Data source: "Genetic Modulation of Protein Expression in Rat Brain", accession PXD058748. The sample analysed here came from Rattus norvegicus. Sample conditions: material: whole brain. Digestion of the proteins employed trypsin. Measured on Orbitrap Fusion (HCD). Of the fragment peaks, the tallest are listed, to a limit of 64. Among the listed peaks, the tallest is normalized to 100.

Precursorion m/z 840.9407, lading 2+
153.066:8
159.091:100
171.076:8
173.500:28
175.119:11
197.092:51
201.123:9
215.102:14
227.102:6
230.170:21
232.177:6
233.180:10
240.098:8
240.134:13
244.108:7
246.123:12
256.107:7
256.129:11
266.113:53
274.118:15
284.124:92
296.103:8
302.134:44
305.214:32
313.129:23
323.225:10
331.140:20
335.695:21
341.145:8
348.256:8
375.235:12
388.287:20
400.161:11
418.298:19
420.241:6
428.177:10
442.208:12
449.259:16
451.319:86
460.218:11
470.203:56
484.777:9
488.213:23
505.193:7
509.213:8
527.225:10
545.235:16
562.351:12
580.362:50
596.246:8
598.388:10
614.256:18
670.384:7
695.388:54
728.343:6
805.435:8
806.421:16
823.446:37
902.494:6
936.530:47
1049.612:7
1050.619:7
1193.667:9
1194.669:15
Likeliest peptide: [Acetyl]-ATSWGSILQDEK[TMTpro]
Confidence in the match: very strong
Alternatives: -
Chemical formula: C68[13C]7H118N16[15N]2O25
Explained intensity: 68%
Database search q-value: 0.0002
Order not fixed by the main ion series: A1-T2
Marked peaks: Imm-W 159.09 | b2-H2O 197.09 | int SI 201.12 | b2 215.10 | int WG 244.11 | int SW-CO 246.12 | int SW-H2O 256.11 | int SW 274.12 | b3-H2O 284.12 | b3 302.13 | whole tag 305.21 | int SWG-H2O 313.13 | int SWG 331.14 | y1 451.32 | a4 460.22 | b4-H2O 470.20 | b4 488.21 | b5-H2O 527.23 | b5 545.24 | y2-H2O 562.35 | y2 580.36 | b6-H2O 614.26 | y3 695.39 | y4-H2O 805.44 | y4-NH3 806.42 | y4 823.45 | y5 936.53 | y6 1049.61 | y6 iso1 1050.62 | y8 1193.67